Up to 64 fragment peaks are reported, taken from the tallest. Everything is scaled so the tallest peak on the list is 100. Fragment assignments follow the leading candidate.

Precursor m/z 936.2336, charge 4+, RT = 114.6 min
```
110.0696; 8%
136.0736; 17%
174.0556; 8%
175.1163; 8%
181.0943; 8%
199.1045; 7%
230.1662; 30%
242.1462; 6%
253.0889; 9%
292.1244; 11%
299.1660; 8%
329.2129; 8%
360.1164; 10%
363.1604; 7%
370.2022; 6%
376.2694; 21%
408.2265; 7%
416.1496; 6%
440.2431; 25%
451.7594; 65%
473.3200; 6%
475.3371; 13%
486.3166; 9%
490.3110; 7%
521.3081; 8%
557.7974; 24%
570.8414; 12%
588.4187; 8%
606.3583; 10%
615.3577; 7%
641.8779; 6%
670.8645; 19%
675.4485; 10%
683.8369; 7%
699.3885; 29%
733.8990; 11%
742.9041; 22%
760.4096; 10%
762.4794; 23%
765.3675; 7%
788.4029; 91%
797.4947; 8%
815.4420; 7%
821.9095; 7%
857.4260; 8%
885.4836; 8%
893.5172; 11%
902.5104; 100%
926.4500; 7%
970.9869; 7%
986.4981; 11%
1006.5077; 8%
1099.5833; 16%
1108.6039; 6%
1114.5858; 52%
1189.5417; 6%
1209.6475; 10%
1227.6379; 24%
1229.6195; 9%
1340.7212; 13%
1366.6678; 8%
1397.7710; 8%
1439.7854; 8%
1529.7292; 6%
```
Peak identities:
175.12  y1 +R
902.51  y6
451.76  y6++
1114.59  y8 +PD
557.80  y8++
1229.62  y9 +D
1366.67  y10 +H
683.84  y10++
1529.73  y11 +Y
765.37  y11++
821.91  y12++ +L
857.43  y13++ +A
970.99  y15++ +VQ
1006.51  y16++ +A
174.06  b1 +(ac)-M
360.12  b3 +EG
788.40  b5 +AK(tmt)
986.50  b7 +PT
1099.58  b8 +L
1227.64  b9 +Q
1340.72  b10 +L
670.86  b10++
1439.79  b11 +V
885.48  y6-NH3
760.41  a5
181.09  PT-H2O internal
199.10  PT internal
242.15  LQ internal
253.09  HD internal
292.12  YQ internal
299.17  QAV internal
363.16  YQA internal
370.20  AVQA internal
416.15  YHD internal
440.24  PTLQ internal
486.32  GAK(tmt) internal
615.36  EGAK(tmt) internal
110.07  Imm-H
136.07  Imm-Y
230.17  intact tag
Likeliest peptide: (ac)-MEGAK(tmt)PTLQLVYQAVQALYHDPDPSGK(tmt)ER
Est. probability: 0.99
Modified residues: acetylation on the N-terminus, a TMT 6/10/11-plex tag on K5 and a TMT 6/10/11-plex tag on K27
Formula: C161[13C]8H267N41[15N]2O50S
Monoisotopic mass: 3740.9602 Da
Precursor error: -14.7 ppm
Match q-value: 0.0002
Taxon: Mus musculus
Order not shown by the fragments: E2-G3, A4-K5, P6-T7, Y12-Q13, V15-Q16, P22-D23, P24-E28

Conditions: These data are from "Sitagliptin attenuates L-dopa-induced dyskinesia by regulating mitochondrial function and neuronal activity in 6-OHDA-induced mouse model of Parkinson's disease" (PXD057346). The sample derives from Mus musculus. Sample conditions: run type: fraction series; material: striatum; mixed conditions: vehicle + L-dopa and sitagliptin + L-dopa; fraction: fraction 03. Digestion enzyme: trypsin. MS instrument: Orbitrap Exploris 240 | fragmentation: HCD.